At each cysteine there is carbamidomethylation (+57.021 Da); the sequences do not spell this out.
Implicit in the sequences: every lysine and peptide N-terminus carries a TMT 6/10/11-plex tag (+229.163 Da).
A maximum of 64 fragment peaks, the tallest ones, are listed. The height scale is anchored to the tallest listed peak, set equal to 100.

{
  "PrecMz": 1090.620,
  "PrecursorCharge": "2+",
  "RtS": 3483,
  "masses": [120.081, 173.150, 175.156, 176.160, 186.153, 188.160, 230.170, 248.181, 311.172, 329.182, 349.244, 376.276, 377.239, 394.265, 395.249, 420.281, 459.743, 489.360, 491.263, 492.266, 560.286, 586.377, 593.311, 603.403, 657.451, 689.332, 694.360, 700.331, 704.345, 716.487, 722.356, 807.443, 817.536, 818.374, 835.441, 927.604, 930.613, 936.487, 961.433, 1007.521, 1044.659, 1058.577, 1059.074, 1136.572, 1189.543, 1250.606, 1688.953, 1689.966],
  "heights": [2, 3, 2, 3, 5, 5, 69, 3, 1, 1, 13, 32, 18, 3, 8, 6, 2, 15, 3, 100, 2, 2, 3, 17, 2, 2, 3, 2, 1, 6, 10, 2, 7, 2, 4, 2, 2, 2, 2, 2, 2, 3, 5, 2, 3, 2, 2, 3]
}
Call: FN[Deamidated]TEITAENLTINLK
How sure: firm, 99%
Mods: deamidation on N2 | Elemental formula: C92[13C]8H164N20[15N]2O31 | Calculated monoisotopic mass: 2179.2142 Da | Explained intensity: 83% | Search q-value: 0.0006 | Neutral mass: 2179.225 Da
Annotation: Imm-F 120.08 | cleaved tag 230.17 | internal NLT-18 311.17 | internal NLT 329.18 | a1 349.24 | y1 376.28 | b1 377.24 | y2 489.36 | b2 492.27 | y3-17 586.38 | b3 593.31 | y3 603.40 | a4 694.36 | b4-18 704.35 | y4 716.49 | b4 722.36 | a5 807.44 | y5 817.54 | b5 835.44 | y6 930.61 | b6 936.49 | b7 1007.52 | y7 1044.66 | b8 1136.57 | b9 1250.61 | y13 1688.95 | y13 isotope 1689.97

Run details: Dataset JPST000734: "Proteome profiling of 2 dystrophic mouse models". Sample: Mus musculus. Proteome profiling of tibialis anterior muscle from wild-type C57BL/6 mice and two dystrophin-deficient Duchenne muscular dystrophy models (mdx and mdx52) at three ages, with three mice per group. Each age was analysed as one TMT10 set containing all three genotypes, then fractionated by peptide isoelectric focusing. Experimental condition: strain: C57BL/6 background; material: tibialis anterior muscle; health: mixed: healthy and Duchenne muscular dystrophy models; multiplexed genotypes: wild type, mdx, mdx52 (3 mice each); fraction: IEF fraction 13. Proteins were proteolysed with trypsin. Data were collected with HCD fragmentation on Q Exactive.